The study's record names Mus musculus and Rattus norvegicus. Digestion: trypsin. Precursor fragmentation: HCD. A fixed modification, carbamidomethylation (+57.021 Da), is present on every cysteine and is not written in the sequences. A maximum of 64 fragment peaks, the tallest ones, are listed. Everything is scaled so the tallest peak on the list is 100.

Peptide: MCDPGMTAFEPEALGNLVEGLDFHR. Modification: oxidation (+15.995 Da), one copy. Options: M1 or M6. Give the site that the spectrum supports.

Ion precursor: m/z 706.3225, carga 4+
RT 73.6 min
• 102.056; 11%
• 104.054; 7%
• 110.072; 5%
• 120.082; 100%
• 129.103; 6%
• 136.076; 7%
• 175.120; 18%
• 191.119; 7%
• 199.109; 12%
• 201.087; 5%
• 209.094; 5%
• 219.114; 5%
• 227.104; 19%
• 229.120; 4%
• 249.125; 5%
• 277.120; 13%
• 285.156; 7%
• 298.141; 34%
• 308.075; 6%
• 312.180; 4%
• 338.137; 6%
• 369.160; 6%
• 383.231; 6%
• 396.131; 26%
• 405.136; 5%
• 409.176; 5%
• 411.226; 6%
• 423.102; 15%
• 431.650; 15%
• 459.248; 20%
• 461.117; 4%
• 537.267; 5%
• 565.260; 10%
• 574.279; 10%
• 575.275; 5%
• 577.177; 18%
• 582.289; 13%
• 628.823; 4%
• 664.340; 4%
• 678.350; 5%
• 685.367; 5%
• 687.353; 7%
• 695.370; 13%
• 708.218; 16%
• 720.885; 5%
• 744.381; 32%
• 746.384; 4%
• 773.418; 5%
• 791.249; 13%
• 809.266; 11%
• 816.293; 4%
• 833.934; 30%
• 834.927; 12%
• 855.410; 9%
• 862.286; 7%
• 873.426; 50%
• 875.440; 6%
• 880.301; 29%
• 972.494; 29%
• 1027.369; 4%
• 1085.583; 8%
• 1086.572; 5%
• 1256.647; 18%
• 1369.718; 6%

The peptide is M[+15.9949]CDPGMTAFEPEALGNLVEGLDFHR, with the modification on M1. The modification must be on M1, not on M6, to fit b2 at 308.075, b3 at 423.102 and b5 at 577.177.

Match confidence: 99%
Matched peaks:
102.056 → Imm-E
104.054 → Imm-M
110.072 → Imm-H
120.082 → Imm-F
175.120 → y1
191.119 → int(AF-CO)
199.109 → int(EP-CO)
201.087 → int(EA)
209.094 → int(EP-H2O)
219.114 → int(AF)
227.104 → int(EP)
229.120 → int(VE)
249.125 → int(FE-CO)
277.120 → int(FE)
285.156 → int(LGN)
298.141 → int(PEA)
308.075 → b2
312.180 → y2
411.226 → int(PEAL)
423.102 → b3
459.248 → y3
574.279 → y4
577.177 → b5
582.289 → int(PEALGN)
628.823 → y11++
685.367 → y12++
687.353 → y5
708.218 → b6
720.885 → y13++
744.381 → y6
791.249 → b7-H2O
809.266 → b7
833.934 → y15++
855.410 → y7-H2O
862.286 → b8-H2O
873.426 → y7
880.301 → b8
972.494 → y8
1027.369 → b9
1085.583 → y9
1256.647 → y11
1369.718 → y12